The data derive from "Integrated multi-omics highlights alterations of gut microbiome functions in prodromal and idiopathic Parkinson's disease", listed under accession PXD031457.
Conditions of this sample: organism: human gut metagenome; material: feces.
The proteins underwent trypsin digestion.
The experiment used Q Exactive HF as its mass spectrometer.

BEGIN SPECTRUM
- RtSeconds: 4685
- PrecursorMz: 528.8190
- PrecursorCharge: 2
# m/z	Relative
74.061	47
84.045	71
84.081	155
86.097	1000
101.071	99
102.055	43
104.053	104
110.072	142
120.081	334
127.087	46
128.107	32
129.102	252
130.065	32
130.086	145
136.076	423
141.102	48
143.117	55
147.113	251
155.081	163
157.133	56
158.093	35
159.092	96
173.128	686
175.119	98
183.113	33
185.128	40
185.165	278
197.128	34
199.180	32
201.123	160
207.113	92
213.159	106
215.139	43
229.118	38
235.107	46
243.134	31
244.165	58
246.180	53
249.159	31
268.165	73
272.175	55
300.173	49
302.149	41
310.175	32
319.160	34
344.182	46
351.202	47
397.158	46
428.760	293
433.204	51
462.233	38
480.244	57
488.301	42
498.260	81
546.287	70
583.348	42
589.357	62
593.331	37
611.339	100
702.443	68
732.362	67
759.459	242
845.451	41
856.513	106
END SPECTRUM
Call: TVPGLTELVK
Match confidence: 0.99
PTMs: none; Elemental formula: C48H85N11O15; Calculated mass: 1055.6227 Da; Bond coverage: 6 of 9; Neutral mass: 1055.623 Da
Labelled peaks:
* 74.061 = a1
* 84.045 = immonium E-H2O
* 84.081 = immonium K-NH3
* 86.097 = immonium L/I
* 102.055 = immonium E
* 127.087 = int PG-CO
* 129.102 = y1-H2O
* 130.086 = y1-NH3
* 147.113 = y1
* 155.081 = int PG
* 173.128 = a2
* 183.113 = b2-H2O
* 185.165 = int LV-CO
* 197.128 = int VP
* 201.123 = b2
* 213.159 = int LV
* 215.139 = int LT
* 243.134 = int EL
* 246.180 = y2
* 268.165 = int PGL
* 344.182 = int LTE
* 428.760 = y8++
* 589.357 = y5
* 611.339 = int PGLTEL
* 702.443 = y6
* 759.459 = y7
* 856.513 = y8